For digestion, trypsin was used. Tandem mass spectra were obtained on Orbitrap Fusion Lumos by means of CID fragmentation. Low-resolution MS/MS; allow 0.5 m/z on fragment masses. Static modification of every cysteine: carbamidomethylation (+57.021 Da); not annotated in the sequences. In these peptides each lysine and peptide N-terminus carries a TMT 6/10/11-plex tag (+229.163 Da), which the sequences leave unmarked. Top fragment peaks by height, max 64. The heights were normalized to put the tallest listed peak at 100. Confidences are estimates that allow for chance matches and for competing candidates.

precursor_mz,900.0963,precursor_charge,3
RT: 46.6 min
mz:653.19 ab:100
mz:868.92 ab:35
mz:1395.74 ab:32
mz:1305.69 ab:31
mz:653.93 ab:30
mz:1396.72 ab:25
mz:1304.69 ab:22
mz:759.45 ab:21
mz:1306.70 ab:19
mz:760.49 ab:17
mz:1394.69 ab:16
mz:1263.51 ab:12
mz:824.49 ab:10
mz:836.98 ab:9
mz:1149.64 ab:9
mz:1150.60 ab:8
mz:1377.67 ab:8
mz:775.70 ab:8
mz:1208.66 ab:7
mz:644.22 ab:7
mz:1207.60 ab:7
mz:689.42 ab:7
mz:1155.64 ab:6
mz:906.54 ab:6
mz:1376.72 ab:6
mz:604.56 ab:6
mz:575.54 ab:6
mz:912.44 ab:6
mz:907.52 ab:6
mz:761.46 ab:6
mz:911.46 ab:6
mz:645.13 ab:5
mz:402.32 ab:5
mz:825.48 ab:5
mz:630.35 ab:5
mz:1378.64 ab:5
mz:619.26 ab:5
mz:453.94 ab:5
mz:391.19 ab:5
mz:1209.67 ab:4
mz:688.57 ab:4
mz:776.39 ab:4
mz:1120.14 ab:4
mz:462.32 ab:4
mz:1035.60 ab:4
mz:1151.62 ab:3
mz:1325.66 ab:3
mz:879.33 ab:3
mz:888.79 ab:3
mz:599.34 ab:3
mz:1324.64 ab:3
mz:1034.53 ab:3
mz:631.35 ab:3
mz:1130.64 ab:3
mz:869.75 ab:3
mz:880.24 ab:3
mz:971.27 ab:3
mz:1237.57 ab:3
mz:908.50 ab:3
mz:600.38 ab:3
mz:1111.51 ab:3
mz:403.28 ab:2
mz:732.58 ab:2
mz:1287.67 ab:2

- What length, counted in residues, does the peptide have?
  Peptide length = 23 residues.

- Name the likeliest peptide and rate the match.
  ATPMEFQDSSAPPAQSPQHATDR [0.99]

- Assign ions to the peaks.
  391.19: y3+; 402.32: b2+; 462.32: y4+; 599.34: y5+; 604.56: y11++; 630.35: b4+; 653.19: y12++; 688.57: y13++; 759.45: b5+; 824.49: y7+; 825.48: y7+ M+1; 906.54: b6+; 911.46: y8+; 1034.53: b7+; 1149.64: b8+; 1207.60: y11+; 1208.66: a9+; 1287.67: y12-NH3+; 1304.69: y12+; 1305.69: b10-H2O+; 1306.70: b10-H2O+ M+1; 1376.72: b11-H2O+; 1377.67: b11-NH3+; 1378.64: b11-NH3+ M+1; 1394.69: b11+